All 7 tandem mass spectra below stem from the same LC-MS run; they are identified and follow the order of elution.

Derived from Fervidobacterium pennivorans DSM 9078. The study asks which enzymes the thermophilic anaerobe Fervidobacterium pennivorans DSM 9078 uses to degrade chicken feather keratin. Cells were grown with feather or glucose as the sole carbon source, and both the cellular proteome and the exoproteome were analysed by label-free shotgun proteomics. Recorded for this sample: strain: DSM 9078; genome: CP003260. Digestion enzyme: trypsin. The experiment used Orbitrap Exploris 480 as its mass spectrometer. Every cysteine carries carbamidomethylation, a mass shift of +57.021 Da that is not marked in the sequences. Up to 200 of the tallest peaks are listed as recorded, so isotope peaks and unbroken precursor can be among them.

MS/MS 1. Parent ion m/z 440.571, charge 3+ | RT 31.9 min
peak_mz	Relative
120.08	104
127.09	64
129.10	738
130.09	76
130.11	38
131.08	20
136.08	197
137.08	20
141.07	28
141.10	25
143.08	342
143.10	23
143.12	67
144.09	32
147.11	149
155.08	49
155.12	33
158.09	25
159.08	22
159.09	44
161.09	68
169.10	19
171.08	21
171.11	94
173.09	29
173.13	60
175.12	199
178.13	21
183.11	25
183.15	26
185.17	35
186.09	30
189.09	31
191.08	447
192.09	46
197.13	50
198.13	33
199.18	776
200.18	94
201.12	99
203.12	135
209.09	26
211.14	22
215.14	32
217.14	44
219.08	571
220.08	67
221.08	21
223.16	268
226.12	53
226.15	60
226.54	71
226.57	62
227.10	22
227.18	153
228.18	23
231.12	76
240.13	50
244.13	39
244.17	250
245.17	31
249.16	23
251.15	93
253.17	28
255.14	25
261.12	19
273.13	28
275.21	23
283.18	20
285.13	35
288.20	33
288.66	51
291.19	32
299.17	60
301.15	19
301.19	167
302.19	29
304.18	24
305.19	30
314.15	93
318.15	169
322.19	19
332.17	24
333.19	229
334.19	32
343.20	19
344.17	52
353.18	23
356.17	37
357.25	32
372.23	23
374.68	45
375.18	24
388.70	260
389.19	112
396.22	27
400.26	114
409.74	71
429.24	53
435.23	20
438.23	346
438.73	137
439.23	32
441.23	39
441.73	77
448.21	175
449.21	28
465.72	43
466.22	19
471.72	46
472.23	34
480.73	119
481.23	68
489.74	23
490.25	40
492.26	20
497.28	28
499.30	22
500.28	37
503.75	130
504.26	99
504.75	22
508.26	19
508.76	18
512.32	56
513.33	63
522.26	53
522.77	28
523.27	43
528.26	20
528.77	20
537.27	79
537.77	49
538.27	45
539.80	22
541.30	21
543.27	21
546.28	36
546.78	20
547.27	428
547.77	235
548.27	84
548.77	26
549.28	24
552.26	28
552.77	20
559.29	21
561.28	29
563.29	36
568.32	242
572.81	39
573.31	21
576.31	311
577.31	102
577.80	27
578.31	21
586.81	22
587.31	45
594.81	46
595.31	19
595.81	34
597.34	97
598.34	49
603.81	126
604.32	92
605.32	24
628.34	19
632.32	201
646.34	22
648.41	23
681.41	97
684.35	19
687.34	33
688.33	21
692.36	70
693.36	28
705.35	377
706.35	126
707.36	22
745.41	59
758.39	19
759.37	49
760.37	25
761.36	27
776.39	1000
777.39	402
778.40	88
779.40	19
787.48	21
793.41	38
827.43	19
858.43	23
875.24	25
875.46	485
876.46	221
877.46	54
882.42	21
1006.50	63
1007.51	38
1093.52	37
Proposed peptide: LLSMVAEKDSAR
Estimated probability: 99%
Other possibilities: none
Matched peaks: 776.39 y7, 199.18 a2, 219.08 int. SM, 875.46 y8, 191.08 int. SM-CO, 547.27 y10++, 777.39 y7 M+1, 705.35 y6, 438.23 y8++, 576.31 y5, 388.70 y7++, 547.77 y10++ M+1, 333.19 y3, 876.46 y8 M+1, 175.12 y1, 448.21 y4, 318.15 int. SMV, 227.18 b2, 438.73 y8++ M+1, 503.75 y9++, 706.35 y6 M+1, 603.81 y11++, 577.31 y5 M+1, 504.26 y9++ M+1, 201.12 int. LS, 597.34 b6-H2O, 200.18 a2 M+1, 171.11 int. VA, 314.15 int. LSM-H2O, 604.32 y11++ M+1, 778.40 y7 M+2, 548.27 y10++ M+2, 143.12 int. VA-CO, 220.08 int. SM M+1, 1006.50 y9, 173.13 int. LS-CO, 877.46 y8 M+2, 344.17 y6-H2O++, 288.66 y5++, 598.34 b6-H2O M+1, 192.09 int. SM-CO M+1, 538.27 y10-H2O++, 244.13 int. KD, 1007.51 y9 M+1, 1093.52 y10, 687.34 y6-H2O, 439.23 y8++ M+2, 334.19 y3 M+1, 141.07 int. SA-H2O, 449.21 y4 M+1, 548.77 y10++ M+3, 158.09 y1-NH3, 183.11 int. LS-H2O, 332.17 int. LSM, 228.18 b2 M+1, 353.18 y6++, 858.43 y8-NH3, 504.75 y9++ M+2, 159.08 int. SA, 707.36 y6 M+2, 688.33 y6-NH3, 131.08 int. SA-CO, 779.40 y7 M+3

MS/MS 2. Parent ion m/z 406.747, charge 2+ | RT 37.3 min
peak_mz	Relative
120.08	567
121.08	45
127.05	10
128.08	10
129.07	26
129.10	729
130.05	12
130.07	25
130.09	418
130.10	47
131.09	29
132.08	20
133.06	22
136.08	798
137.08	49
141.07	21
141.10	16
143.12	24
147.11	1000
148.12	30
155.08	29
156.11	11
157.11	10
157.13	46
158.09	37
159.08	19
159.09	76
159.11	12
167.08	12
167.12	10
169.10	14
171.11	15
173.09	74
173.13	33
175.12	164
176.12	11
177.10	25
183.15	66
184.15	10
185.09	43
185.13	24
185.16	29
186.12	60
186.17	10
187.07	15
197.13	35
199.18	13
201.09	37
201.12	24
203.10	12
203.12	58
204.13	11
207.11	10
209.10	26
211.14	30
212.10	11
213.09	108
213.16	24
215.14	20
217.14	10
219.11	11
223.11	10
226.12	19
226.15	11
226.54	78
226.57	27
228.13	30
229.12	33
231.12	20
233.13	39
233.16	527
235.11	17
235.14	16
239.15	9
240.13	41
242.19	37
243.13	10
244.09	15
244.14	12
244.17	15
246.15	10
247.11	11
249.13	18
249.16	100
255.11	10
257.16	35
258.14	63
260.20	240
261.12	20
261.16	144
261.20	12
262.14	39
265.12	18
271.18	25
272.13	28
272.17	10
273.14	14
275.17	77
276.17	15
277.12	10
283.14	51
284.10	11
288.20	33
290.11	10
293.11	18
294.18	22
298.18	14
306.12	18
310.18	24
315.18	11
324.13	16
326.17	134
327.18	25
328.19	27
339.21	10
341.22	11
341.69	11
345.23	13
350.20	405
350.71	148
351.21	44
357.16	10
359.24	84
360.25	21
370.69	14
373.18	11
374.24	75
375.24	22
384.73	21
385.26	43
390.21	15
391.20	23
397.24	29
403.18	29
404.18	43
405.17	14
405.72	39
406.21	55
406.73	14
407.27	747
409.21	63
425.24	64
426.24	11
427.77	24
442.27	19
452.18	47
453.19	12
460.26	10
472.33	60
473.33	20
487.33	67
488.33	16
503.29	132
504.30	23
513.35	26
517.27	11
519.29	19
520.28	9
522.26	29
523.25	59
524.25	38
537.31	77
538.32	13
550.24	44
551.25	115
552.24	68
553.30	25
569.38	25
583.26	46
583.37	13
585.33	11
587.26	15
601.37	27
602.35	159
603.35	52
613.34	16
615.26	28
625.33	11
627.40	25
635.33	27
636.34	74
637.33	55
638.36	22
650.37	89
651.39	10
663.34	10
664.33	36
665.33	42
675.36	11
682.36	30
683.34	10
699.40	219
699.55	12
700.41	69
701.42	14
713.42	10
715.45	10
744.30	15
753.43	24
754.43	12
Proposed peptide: LPDIVQK
Estimated probability: 99%
Other possibilities: none
Matched peaks: 147.11 y1, 129.10 y1-H2O, 130.09 y1-NH3, 350.20 y6++, 699.40 y6, 602.35 y5, 350.71 y6++ M+1, 326.17 b3, 275.17 y2, 374.24 y3, 700.41 y6 M+1, 487.33 y4, 183.15 a2, 425.24 int. PDIV, 258.14 y2-NH3, 603.35 y5 M+1, 351.21 y6++ M+2, 257.16 y2-H2O, 211.14 b2, 148.12 y1 M+1, 131.09 y1-NH3 M+1, 328.19 int. DIV, 327.18 b3 M+1, 375.24 y3 M+1, 276.17 y2 M+1, 244.17 y4++, 298.18 a3, 341.69 y6-NH3++, 341.22 int. IVQ, 426.24 int. PDIV M+1, 184.15 a2 M+1

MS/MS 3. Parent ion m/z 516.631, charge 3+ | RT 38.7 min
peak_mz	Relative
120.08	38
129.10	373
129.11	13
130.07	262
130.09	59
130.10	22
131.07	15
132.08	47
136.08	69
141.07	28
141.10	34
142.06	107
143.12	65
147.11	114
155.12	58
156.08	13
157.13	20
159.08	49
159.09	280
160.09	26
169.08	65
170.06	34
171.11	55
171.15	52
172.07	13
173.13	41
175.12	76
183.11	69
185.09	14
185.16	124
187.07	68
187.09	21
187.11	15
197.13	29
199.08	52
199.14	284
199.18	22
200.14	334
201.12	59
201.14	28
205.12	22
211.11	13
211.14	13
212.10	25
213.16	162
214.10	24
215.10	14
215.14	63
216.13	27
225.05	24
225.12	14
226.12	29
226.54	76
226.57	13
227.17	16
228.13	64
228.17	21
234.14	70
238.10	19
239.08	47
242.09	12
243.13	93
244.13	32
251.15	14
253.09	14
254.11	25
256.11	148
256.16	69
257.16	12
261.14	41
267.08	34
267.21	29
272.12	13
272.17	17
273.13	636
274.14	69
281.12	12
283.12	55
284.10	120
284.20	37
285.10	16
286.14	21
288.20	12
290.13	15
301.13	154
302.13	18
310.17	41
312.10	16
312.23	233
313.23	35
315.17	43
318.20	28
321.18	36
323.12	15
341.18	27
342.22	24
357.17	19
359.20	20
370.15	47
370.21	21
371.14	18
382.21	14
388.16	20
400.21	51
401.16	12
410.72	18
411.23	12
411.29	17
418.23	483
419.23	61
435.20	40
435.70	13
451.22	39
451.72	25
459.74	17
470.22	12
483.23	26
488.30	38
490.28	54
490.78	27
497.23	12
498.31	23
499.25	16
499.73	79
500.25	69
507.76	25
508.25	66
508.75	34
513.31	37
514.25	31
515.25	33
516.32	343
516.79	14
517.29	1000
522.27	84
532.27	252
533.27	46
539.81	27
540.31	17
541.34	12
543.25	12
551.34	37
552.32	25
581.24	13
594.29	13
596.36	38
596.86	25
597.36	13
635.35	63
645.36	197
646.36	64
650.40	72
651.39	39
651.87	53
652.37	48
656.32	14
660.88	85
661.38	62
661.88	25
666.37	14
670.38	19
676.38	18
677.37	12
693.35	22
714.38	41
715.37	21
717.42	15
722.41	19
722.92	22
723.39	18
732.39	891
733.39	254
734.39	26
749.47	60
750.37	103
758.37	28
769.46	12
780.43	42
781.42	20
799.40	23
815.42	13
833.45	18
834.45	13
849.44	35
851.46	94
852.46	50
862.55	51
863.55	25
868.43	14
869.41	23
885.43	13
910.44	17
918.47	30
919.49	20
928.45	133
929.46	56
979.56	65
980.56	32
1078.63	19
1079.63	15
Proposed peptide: NIELVKAEVNKYK
Estimated probability: 90%
Other possibilities: none
Matched peaks: 129.10 y1-H2O, 200.14 a2, 147.11 y1, 851.46 y7, 660.88 y11++, 136.08 Imm-Y, 979.56 y8, 228.13 b2, 661.38 y11++ M+1, 130.09 y1-NH3, 490.28 y8++, 651.87 y11-H2O++, 852.46 y7 M+1, 652.37 y11-H2O++ M+1, 780.43 y6, 310.17 y2, 651.39 y5, 596.36 y10++, 980.56 y8 M+1, 201.14 a2 M+1, 490.78 y8++ M+1, 539.81 y9++, 552.32 y4, 661.88 y11++ M+2, 596.86 y10++ M+1, 357.17 b3, 1078.63 y9, 833.45 y7-H2O, 540.31 y9++ M+1, 1079.63 y9 M+1, 717.42 y12++, 382.21 y6-NH3++, 597.36 y10++ M+2, 211.11 b2-NH3, 834.45 y7-H2O M+1
Probable co-eluting peptide: AVIVVGPHLK, charge 2, m/z 516.83; its peaks: 171.11 b2, 284.20 b3, 650.40 y6, 749.47 y7, 862.55 y8

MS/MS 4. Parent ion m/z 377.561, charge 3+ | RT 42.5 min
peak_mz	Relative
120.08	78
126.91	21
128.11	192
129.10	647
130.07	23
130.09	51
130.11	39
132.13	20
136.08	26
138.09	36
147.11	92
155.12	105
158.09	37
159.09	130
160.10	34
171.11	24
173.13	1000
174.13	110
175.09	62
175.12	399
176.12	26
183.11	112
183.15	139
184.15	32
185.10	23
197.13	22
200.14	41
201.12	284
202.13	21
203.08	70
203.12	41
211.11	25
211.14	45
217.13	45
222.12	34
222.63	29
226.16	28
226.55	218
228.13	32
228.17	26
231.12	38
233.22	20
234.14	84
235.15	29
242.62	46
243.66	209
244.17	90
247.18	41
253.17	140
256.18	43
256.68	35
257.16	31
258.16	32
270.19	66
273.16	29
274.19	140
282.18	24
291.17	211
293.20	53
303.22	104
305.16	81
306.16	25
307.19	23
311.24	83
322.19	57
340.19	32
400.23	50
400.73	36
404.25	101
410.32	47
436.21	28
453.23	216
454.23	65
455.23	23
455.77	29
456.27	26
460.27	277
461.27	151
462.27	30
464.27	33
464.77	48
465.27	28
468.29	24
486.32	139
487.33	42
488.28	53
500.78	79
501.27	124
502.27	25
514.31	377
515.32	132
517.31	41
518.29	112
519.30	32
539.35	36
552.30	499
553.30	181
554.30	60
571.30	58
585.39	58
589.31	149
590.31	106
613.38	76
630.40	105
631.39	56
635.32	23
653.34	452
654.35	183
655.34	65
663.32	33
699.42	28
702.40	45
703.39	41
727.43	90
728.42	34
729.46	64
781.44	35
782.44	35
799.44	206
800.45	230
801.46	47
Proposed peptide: IRPFVNLGSK
Estimated probability: 99%
Other possibilities: none
Matched peaks: 129.10 y1-H2O, 175.12 b3-H2O++, 514.31 b4, 291.17 y3, 253.17 b2-NH3, 486.32 a4, 515.32 b4 M+1, 501.27 y5-NH3, 518.29 y5, 404.25 y4, 147.11 y1, 727.43 b6, 234.14 y2, 500.78 y9-NH3++, 120.08 Imm-F, 613.38 b5, 270.19 b2, 585.39 a5, 130.09 y1-NH3, 487.33 a4 M+1, 130.11 y1-H2O M+1, 519.30 y5 M+1, 235.15 y2 M+1, 273.16 y3-H2O, 307.19 b5++
Probable co-eluting peptide: TVMAVLVDKR, charge 3, m/z 377.89; its peaks: 201.12 b2, 303.22 y2, 502.27 b5, 517.31 y4, 630.40 y5, 729.46 y6

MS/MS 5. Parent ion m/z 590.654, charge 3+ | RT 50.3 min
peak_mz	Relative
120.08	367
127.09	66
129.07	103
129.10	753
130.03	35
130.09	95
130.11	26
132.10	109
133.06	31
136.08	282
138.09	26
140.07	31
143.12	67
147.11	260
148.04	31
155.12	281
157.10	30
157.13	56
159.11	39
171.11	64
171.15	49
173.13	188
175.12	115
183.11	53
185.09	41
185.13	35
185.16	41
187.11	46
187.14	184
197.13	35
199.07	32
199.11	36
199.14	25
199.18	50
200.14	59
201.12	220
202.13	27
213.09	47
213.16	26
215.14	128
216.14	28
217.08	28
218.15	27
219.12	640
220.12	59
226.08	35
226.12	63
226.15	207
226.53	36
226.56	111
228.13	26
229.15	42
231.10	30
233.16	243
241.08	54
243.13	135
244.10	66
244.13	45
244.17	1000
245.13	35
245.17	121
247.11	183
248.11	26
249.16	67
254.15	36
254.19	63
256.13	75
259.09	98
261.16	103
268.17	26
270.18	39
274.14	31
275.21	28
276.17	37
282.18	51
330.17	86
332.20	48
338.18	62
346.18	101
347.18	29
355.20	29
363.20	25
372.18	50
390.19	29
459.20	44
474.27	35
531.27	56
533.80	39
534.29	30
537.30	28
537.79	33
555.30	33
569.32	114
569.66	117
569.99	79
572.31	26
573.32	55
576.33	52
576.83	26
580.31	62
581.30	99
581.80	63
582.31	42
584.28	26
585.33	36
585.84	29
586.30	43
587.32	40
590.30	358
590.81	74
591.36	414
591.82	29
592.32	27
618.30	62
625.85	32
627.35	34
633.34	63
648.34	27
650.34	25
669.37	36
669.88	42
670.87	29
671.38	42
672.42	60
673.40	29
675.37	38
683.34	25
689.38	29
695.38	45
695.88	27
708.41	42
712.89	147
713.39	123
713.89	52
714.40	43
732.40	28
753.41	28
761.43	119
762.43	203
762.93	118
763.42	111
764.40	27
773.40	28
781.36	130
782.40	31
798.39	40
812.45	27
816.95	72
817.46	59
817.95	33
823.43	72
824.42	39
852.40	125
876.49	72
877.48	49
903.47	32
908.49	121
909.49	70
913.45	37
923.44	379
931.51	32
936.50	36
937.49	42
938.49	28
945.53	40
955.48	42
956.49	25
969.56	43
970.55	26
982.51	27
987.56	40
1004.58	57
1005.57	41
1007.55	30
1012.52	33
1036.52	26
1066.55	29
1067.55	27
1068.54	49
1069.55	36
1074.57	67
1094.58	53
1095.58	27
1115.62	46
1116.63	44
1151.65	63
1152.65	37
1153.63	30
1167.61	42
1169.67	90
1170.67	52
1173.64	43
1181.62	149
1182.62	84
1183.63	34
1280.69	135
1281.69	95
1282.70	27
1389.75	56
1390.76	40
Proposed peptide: M[+15.9949]VVSSVFKDKEFIPK
Estimated probability: 99%
Other possibilities: none
Matched peaks: 244.17 y2, 129.10 y1-H2O, 219.12 a2, 120.08 Imm-F, 147.11 y1, 226.15 y2-H2O, 762.43 y13++, 247.11 b2, 712.89 y12++, 713.39 y12++ M+1, 245.17 y2 M+1, 762.93 y13++ M+1, 569.66 precursor-CH4SO+++ M+1, 569.32 precursor-CH4SO+++, 346.18 b3, 130.09 y1-NH3, 569.99 precursor-CH4SO+++ M+2, 256.13 int. VSS-H2O, 876.49 y7, 1151.65 y9, 220.12 a2 M+1, 1004.58 y8, 183.11 b2-CH4SO, 713.89 y12++ M+2, 576.33 y9++, 282.18 b3-CH4SO, 714.40 y12++ M+3, 669.88 y11++ M+1, 1152.65 y9 M+1, 669.37 y11++, 274.14 int. VSS, 347.18 b3 M+1, 753.41 y13-H2O++, 248.11 b2 M+1, 576.83 y9++ M+1, 130.11 y1-H2O M+1

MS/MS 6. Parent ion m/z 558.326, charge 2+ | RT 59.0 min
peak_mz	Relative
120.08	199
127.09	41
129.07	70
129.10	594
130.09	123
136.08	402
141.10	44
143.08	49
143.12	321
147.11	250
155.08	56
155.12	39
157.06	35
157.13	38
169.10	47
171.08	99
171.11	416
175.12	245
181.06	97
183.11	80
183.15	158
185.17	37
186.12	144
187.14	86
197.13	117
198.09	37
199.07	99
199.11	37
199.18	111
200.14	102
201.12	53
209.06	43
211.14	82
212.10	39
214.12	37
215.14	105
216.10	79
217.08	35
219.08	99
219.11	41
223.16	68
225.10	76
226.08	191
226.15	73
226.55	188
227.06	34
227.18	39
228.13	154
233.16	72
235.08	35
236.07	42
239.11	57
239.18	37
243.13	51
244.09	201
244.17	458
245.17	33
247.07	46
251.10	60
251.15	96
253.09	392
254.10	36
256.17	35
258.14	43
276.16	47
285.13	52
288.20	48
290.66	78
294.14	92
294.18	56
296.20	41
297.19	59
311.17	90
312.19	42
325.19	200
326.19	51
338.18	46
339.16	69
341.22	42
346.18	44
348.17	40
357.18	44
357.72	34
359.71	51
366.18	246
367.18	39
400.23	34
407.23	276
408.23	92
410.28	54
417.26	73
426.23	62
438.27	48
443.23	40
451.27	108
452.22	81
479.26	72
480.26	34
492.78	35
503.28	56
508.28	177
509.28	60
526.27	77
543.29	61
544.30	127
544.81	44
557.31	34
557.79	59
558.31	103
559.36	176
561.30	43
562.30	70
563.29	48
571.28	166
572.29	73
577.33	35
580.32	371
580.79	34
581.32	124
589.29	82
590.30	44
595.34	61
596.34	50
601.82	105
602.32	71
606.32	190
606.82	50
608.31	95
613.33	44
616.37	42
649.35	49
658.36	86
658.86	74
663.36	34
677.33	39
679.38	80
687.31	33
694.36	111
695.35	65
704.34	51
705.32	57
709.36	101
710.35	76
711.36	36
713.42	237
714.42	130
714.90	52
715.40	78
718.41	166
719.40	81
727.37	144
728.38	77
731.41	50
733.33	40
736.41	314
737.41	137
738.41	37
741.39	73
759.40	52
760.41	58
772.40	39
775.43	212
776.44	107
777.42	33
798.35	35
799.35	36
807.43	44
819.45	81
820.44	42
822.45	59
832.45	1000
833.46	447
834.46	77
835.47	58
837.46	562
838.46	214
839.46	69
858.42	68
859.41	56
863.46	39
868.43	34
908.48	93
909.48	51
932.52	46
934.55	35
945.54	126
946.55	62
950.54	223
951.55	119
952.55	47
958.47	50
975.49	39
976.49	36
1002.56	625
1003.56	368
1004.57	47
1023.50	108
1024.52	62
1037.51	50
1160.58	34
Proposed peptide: IGIGGPITYPK
Estimated probability: 99%
Other possibilities: none
Matched peaks: 832.45 y8, 1002.56 y10, 129.10 y1-H2O, 244.17 y2, 833.46 y8 M+1, 171.11 b2, 136.08 Imm-Y, 1003.56 y10 M+1, 143.12 a2, 407.23 y3, 147.11 y1, 775.43 y7, 325.19 int. IGGP, 508.28 y4, 718.41 y6, 228.13 int. GIG, 945.54 y9, 130.09 y1-NH3, 776.44 y7 M+1, 408.23 y3 M+1, 834.46 y8 M+2, 226.15 y2-H2O, 946.55 y9 M+1, 509.28 y4 M+1, 294.18 int. PIT-H2O, 359.71 y6++, 326.19 int. IGGP M+1, 1004.57 y10 M+2, 341.22 b4, 312.19 int. PIT, 212.10 int. GGP, 492.78 y10-H2O++, 245.17 y2 M+1
Probable co-eluting peptide: KAENIGNMVPLNIEK, charge 3, m/z 557.30; its peaks: 200.14 b2, 276.16 y2, 503.28 y4, 613.33 b6, 616.37 y5, 713.42 y6, 727.37 b7, 858.42 b8

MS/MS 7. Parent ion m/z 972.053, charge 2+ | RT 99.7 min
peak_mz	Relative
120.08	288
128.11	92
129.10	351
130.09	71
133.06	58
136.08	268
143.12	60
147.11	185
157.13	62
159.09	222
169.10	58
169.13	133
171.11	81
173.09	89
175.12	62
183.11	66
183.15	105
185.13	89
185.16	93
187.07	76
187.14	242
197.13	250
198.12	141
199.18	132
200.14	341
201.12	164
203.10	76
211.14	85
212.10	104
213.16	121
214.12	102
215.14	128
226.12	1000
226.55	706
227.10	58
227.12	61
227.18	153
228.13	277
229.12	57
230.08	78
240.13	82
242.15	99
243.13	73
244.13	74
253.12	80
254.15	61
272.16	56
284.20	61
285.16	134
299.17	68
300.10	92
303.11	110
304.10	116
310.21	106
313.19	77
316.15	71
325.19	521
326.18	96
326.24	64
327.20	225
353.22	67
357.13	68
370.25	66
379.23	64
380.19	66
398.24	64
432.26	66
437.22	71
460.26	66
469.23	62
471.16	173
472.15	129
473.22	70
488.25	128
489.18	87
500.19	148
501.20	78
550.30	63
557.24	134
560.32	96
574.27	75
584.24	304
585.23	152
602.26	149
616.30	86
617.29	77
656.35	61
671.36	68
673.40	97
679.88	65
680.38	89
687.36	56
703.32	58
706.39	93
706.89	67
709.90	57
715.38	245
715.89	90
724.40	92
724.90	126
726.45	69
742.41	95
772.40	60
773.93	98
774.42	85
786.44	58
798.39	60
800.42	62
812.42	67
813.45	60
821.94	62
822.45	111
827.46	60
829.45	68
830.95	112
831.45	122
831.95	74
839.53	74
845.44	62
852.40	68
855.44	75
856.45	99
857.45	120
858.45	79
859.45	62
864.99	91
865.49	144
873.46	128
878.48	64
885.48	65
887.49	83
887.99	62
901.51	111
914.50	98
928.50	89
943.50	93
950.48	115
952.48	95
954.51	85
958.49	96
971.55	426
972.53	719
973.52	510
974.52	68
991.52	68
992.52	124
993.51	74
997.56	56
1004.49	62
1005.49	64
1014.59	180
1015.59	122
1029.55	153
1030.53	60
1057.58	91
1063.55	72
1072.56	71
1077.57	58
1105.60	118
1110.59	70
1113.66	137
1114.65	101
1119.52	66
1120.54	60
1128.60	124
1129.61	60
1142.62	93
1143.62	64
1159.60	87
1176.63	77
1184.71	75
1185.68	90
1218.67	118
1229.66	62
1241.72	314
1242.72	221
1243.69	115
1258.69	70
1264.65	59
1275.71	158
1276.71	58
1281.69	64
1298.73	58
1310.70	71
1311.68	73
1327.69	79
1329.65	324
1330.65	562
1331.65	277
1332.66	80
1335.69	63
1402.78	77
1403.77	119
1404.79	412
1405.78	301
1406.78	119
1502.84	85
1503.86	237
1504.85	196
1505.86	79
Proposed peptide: TIPQVYGAVLDIIQWVK
Estimated probability: 99%
Other possibilities: none
Matched peaks: 1404.79 y12, 129.10 y1-H2O, 1241.72 y11, 1405.78 y12 M+1, 136.08 Imm-Y, 197.13 b2-H2O, 187.14 a2, 1503.86 y13, 159.09 Imm-W, 1242.72 y11 M+1, 1504.85 y13 M+1, 147.11 y1, 1014.59 y8, 865.49 y15++ M+1, 1113.66 y9, 215.14 b2, 1015.59 y8 M+1, 1406.78 y12 M+2, 901.51 y7, 673.40 y5, 560.32 y4, 864.99 y15++, 1505.86 y13 M+2, 1184.71 y10, 130.09 y1-NH3, 812.42 b8-H2O, 432.26 y3, 284.20 a3, 997.56 y8-NH3